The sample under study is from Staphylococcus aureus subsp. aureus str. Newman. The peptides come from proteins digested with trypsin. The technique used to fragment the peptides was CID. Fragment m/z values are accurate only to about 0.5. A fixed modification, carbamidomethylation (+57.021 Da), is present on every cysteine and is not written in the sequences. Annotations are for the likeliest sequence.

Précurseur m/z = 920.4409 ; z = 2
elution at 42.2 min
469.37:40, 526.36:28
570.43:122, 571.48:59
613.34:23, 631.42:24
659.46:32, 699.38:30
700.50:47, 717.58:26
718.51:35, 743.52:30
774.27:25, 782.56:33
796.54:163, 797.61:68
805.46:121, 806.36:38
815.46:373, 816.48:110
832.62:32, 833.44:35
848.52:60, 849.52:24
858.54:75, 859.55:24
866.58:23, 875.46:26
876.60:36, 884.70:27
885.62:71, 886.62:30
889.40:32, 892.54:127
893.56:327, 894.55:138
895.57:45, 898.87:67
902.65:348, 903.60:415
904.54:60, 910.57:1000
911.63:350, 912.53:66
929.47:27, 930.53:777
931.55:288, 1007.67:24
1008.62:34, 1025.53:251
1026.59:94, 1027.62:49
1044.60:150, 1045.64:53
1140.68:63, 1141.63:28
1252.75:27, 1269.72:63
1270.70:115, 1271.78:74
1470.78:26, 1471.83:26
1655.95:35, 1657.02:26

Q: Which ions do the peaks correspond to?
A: 469.37 -> y4; 570.43 -> y5 +T; 699.38 -> y6 +E; 796.54 -> y7 +P; 910.57 -> y8 +N; 1025.53 -> y9 +D; 1140.68 -> y10 +D; 1269.72 -> y11 +E; 718.51 -> y12^2 +R(+10.01); 782.56 -> y13^2 +Q; 700.50 -> b5; 815.46 -> b6 +D; 930.53 -> b7 +D; 1044.60 -> b8 +N; 1141.63 -> b9 +P; 1270.70 -> b10 +E; 1470.78 -> b12 +TV; 1655.95 -> b14 +AN; 892.54 -> y8-H2O; 893.56 -> y8-NH3; 1007.67 -> y9-H2O; 1008.62 -> y9-NH3; 816.48 -> b6 iso1; 894.55 -> y8-NH3 iso1; 931.55 -> b7 iso1; 1045.64 -> b8 iso1; 1271.78 -> b10 iso1; 1471.83 -> b12 iso1; 1657.02 -> b14 iso1

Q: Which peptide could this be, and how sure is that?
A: LYQR(+10.01)EDDNPETVANR(+10.01) (very strong, 99%)